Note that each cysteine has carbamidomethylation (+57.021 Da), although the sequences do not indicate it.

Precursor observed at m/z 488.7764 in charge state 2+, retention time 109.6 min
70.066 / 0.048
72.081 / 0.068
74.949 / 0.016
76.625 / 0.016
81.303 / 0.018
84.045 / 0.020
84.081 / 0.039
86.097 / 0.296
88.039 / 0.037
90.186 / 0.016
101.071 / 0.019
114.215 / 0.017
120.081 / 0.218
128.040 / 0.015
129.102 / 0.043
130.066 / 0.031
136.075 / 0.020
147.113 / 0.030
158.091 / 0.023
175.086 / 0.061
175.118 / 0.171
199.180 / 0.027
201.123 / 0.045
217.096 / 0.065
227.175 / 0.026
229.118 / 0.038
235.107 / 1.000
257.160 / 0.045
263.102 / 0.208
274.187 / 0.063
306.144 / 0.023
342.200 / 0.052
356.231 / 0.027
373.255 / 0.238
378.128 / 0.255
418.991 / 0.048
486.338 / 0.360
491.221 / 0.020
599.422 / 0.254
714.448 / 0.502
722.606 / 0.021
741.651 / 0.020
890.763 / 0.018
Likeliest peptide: DFDLIVVR (0.99)
Molecular formula: C45H73N11O13; Mass error: -0.7 ppm; Intensity explained: 86%; Backbone bonds with an ion: 6 of 7; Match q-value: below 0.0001; Organism: Bacillus atrophaeus; Residues whose order the peaks leave open: D1-F2
Fragment assignments:
- 72.081: V immonium
- 86.097: L/I immonium
- 88.039: a1
- 120.081: F immonium
- 158.091: y1-17
- 175.118: y1
- 199.180: internal-LI-28
- 201.123: internal-DL-28
- 227.175: internal-LI
- 229.118: internal-DL
- 235.107: a2
- 257.160: y2-17
- 263.102: b2
- 274.187: y2
- 342.200: internal-DLI
- 356.231: y3-17
- 373.255: y3
- 378.128: b3
- 486.338: y4
- 599.422: y5
- 714.448: y6

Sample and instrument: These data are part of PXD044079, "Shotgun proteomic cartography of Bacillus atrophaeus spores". In terms of species, the sample is from Bacillus atrophaeus ATCC 9372. The sample: strain: ATCC 9372; material: spores; extract: SDS-PAGE single band, trypsin digest. The digest was prepared with trypsin. Recorded on Q Exactive HF.